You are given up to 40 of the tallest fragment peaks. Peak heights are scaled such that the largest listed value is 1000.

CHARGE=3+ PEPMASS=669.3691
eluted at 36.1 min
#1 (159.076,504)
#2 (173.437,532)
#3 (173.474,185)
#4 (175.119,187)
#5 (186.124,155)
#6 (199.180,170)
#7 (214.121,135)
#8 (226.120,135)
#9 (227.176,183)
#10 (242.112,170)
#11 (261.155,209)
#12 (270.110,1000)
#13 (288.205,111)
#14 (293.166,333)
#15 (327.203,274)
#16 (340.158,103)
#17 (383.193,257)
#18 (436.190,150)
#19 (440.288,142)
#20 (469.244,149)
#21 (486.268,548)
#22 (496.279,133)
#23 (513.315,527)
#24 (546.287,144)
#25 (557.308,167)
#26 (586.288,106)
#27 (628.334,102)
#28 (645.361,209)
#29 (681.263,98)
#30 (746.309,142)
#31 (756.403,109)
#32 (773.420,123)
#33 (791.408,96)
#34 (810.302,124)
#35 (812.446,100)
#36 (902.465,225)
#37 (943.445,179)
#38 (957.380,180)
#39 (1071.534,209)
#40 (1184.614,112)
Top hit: [Delta:H(2)C(2)]-DQLIVNLLKEEQAPQNK [0.85] / anything else [0.15]
Mods: an acetaldehyde adduct on the N-terminus | Calculated monoisotopic mass: 2005.0844 Da | Precursor error: +0.5 ppm | Bonds covered: 9 of 16 | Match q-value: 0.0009 | Species: Mus musculus | Order not shown by the fragments: D1-Q2, V5-L7, E10-Q12, P14-Q15, N16-K17
Assignments: 270.11 = b2, 486.27 = y4, 327.20 = internal IVN, 383.19 = b3, 261.16 = y2, 1071.53 = y9, 943.45 = y8, 242.11 = a2, 557.31 = y5, 469.24 = y4-NH3, 440.29 = internal LIVN, 496.28 = b4, 1184.61 = y10, 812.45 = y14++

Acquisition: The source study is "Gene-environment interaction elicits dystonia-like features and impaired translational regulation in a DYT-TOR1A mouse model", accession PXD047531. This one is from Mus musculus. Sample conditions: material: cerebral cortex; treatment: naive (no nerve injury); fraction: 5. The protein sample was treated with trypsin for digestion. Fragmentation: HCD; instrument: Orbitrap Fusion.